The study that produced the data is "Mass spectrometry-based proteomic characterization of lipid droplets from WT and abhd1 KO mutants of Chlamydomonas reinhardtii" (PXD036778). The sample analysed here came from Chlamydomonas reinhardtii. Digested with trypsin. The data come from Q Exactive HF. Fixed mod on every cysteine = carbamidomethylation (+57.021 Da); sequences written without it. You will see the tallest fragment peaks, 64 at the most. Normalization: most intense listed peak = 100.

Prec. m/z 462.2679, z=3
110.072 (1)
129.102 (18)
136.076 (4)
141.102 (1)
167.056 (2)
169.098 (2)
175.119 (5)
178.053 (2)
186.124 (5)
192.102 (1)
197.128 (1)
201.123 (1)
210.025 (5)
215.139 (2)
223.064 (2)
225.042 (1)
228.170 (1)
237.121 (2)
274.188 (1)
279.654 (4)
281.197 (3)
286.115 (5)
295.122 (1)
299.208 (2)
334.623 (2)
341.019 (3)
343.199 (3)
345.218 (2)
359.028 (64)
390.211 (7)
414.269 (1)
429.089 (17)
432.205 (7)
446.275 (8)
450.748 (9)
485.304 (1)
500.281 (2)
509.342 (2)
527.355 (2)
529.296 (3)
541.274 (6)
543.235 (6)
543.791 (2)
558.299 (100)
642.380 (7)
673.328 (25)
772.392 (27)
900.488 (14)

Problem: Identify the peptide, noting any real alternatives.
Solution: GKLSVKVDPASQR
ID confidence: 0.99
Could also be: none in contention

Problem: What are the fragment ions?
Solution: b3-H2O^2 = 141.10 | b2-NH3 = 169.10 | y1 = 175.12 | b2 = 186.12 | LS internal = 201.12 | VK internal = 228.17 | y5^2 = 279.65 | b3-H2O = 281.20 | b3 = 299.21 | KVD internal = 343.20 | y3 = 390.21 | SVKV internal = 414.27 | y8^2 = 450.75 | b5 = 485.30 | y9^2 = 500.28 | y5-NH3 = 541.27 | y10^2 = 543.79 | y5 = 558.30 | y6 = 673.33 | y7 = 772.39 | y8 = 900.49

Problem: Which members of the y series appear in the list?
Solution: y1, y3, y5, y6, y7, y8, y9 and y10.